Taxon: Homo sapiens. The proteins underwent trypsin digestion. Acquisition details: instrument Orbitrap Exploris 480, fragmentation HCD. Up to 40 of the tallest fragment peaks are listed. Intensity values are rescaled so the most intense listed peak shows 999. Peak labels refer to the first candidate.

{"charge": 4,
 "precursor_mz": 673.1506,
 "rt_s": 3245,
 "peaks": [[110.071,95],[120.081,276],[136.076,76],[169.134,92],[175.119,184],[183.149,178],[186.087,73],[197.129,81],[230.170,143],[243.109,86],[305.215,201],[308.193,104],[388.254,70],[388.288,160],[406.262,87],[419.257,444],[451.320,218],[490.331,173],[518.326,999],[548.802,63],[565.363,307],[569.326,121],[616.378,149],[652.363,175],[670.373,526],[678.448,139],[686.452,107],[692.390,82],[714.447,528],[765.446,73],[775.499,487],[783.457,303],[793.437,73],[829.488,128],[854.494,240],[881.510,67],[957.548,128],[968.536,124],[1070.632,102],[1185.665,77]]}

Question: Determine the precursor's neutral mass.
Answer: 2688.573 Da; that is (m/z − 1.00728) times 4.

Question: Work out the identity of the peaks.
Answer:
* 175.119 = y1
* 616.378 = y5
* 829.488 = y7
* 957.548 = y8
* 1070.632 = y9
* 1185.665 = y10
* 881.510 = y13^2
* 419.257 = b1
* 518.326 = b2
* 714.447 = b4
* 490.331 = a2
* 686.452 = a4
* 692.390 = internal-GSK(+304.21)D
* 305.215 = tag ion

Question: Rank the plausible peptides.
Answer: (+304.21)-NVPVITGSK(+304.21)DLQNVNITLR
Probability correct: 0.99

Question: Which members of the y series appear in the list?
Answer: y1, y5, y7, y8, y9, y10 and y13.

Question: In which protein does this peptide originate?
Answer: Prohibitin 1 (PHB1, P35232), residues 75 to 93.